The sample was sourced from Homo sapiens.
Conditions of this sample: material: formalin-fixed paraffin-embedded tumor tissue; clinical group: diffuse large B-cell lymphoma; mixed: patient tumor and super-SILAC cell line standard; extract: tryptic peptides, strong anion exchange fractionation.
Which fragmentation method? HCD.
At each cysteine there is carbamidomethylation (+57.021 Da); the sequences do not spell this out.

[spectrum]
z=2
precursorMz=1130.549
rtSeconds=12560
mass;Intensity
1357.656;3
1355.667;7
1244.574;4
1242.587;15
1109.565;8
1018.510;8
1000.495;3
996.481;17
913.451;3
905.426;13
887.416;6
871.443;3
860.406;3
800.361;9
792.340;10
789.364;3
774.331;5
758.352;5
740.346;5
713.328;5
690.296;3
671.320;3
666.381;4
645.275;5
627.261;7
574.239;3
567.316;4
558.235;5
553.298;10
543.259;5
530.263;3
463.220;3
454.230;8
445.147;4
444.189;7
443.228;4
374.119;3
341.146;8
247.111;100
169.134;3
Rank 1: FSLDEEAILPDQIVCSPVPM (confidence 0.90)
Mods: only the fixed ones | Share of listed intensity explained: 69% | Bond coverage: 9 of 19 | Source protein: 5'-3' exoribonuclease 2 (XRN2, Q9H0D6) | Taxon: Homo sapiens | Order taken from the database: F1-D4, E5-A7, P10-I13, P17-V18, P19-M20
Annotation: 247.111 y2 | 443.228 y4 | 530.263 y5 | 690.296 y6 | 789.364 y7 | 1242.587 y11 | 1355.667 y12 | 463.220 b4 | 792.340 b7 | 905.426 b8 | 1018.510 b9 | 774.331 b7-H2O | 887.416 b8-H2O | 1000.495 b9-H2O | 341.146 internal PDQ | 374.119 internal DEE | 444.189 internal VCSP | 454.230 internal LPDQ | 553.298 internal PDQIV | 713.328 internal PDQIVC